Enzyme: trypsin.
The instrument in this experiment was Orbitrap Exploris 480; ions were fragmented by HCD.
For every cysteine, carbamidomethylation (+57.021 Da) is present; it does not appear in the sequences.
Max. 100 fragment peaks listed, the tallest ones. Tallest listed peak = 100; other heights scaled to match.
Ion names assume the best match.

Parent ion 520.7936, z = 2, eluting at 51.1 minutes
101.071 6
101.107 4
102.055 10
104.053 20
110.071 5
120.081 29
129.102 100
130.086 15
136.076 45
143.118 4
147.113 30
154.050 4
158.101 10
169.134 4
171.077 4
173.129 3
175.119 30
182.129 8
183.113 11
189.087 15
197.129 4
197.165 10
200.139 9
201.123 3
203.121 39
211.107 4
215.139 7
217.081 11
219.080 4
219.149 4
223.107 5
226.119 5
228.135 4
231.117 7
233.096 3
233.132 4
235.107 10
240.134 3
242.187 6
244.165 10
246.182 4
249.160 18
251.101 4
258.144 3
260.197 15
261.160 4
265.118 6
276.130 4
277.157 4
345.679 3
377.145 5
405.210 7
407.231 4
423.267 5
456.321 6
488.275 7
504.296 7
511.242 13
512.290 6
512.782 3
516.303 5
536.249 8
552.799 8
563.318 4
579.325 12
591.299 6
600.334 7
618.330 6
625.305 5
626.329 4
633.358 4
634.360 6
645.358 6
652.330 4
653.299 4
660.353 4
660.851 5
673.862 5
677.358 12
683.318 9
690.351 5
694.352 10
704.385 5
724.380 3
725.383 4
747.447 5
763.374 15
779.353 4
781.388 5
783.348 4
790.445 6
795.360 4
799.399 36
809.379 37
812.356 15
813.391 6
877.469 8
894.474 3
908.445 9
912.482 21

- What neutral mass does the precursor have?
  In daltons, 1039.573, from (m/z − 1.00728) × 2.

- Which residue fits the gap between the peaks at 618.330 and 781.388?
  Subtraction gives 163.058, which matches the residue mass of tyrosine (Y) (163.063).

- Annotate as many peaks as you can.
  {"y1": 147.113, "y2": 260.197, "y5": 652.330, "y6": 799.399, "y7": 912.482, "b2": 242.187, "b5": 618.330, "b6": 781.388, "b7": 894.474, "y1-H2O": 129.102, "y1-NH3": 130.086, "b6-H2O": 763.374, "a1": 101.107, "internal FND": 377.145, "imm. F": 120.081, "imm. Y": 136.076}

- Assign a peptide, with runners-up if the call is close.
  KIFNDYLK (confident, 99%)